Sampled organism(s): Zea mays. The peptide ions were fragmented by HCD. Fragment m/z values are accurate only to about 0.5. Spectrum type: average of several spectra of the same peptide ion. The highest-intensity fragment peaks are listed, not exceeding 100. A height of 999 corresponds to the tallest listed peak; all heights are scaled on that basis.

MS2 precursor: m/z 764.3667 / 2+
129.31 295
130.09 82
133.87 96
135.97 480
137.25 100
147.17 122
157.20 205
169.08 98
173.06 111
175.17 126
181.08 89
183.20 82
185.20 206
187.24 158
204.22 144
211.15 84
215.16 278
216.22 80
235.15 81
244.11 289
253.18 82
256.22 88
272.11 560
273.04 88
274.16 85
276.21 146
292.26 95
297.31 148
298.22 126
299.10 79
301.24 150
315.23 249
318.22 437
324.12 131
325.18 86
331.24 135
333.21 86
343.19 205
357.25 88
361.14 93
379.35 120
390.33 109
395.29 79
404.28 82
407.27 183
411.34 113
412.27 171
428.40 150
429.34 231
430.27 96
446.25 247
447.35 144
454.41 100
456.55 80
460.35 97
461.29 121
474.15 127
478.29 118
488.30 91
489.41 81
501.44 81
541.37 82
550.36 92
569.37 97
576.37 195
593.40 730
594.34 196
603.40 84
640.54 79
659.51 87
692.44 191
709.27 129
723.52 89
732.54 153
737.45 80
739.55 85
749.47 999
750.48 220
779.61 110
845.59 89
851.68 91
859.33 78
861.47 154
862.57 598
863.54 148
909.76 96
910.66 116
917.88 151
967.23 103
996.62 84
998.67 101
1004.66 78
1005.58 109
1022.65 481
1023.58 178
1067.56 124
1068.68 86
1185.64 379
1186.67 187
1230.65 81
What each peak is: y7 = 749.47 | y5 = 593.40 | y8 = 862.57 | b3 = 272.11 | y9 = 1022.65 | imm Y = 135.97 | y3 = 318.22 | y10 = 1185.64 | a3 = 244.11 | b2 = 215.16 | a4 = 315.23 | y4 = 446.25 | y7 isotope = 750.48 | b4 = 343.19 | y5 isotope = 594.34 | y5-NH3 = 576.37 | y6 = 692.44 | y10 isotope = 1186.67 | y9 isotope = 1023.58 | a2 or y2-NH3 = 187.24 | y3-NH3 = 301.24 | y8 isotope = 863.54 | y2 = 204.22 | y1 = 147.17 | a5 = 478.29 | y9-NH3 = 1005.58 | b5-H2O = 488.30 | y9-H2O = 1004.66
Candidate: VDGAYC[Carbamidomethyl]LGVFQNGK - near certain
Modifications: carbamidomethylation on C6
Elemental formula: C67H102N18O21S
Backbone bonds with an ion: 12 of 13
Order taken from the database: V1-D2